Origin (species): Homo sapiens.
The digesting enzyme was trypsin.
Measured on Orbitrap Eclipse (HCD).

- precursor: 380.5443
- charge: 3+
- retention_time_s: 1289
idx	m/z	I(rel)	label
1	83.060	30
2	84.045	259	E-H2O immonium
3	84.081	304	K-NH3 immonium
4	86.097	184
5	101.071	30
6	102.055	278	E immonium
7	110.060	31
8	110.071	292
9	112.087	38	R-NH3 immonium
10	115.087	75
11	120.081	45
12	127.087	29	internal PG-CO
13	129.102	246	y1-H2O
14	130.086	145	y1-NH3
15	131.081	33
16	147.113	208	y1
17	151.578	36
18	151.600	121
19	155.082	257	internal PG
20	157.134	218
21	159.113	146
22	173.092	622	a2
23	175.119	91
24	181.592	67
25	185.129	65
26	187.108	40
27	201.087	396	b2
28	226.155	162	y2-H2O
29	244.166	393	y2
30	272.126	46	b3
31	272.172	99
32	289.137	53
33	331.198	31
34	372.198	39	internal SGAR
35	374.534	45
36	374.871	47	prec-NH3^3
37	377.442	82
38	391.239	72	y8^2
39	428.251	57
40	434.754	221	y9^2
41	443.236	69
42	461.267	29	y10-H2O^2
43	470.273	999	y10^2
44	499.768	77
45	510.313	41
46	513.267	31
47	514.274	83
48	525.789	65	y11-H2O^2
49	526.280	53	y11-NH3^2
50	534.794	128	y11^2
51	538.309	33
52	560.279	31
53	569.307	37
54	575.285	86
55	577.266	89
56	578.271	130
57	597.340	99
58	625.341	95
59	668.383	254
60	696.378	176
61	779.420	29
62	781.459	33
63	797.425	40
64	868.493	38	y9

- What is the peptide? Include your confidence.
  1. AEASGARPGVPK, 99%

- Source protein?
  von Willebrand factor A domain-containing protein 1 (VWA1, Q6PCB0), residues 126 to 137.

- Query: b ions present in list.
  b2 and b3.

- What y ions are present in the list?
  y1, y2, y8, y9, y10 and y11.

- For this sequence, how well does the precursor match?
  The theoretical m/z is 380.5438, which gives an error of +1.4 ppm.